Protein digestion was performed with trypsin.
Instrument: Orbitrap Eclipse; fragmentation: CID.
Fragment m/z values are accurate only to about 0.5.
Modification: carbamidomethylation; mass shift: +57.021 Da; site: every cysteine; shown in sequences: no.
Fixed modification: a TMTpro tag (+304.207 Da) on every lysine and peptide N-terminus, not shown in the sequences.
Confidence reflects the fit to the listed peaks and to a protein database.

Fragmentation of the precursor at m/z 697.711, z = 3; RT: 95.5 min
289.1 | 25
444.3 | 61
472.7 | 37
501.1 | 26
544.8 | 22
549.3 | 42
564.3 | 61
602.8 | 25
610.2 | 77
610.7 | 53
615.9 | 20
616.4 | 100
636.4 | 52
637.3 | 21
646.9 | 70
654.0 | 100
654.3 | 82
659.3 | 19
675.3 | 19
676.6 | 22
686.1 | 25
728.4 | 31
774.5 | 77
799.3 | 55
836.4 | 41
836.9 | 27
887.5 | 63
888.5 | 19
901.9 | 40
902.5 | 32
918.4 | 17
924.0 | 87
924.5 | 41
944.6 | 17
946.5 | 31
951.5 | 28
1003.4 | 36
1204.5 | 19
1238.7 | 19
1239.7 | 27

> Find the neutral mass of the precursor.
Neutral mass = 3 × (m/z − 1.00728) = 2090.111 Da.

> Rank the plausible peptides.
AEIGVIGGSGFYSFLNR
P(correct): 99%

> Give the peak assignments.
289.1 (y2) | 549.3 (y4) | 636.4 (y5) | 799.3 (y6) | 946.5 (y7) | 1003.4 (y8) | 1204.5 (y11) | 602.8 (y11++) | 659.3 (y12++) | 675.3 (b4) | 774.5 (b5) | 887.5 (b6) | 944.6 (b7) | 501.1 (b8++) | 544.8 (b9++) | 646.9 (b11++) | 728.4 (b12++) | 901.9 (b15++) | 836.9 (b14-H2O++ or b14-NH3++) | 637.3 (y5 isotope) | 888.5 (b6 isotope)

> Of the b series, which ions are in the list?
b4, b5, b6, b7, b8, b9, b11, b12 and b15.

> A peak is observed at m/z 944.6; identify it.
The peak at m/z 944.6 comes from b7, that is, the first 7 residues (AEIGVIG), charge 1+.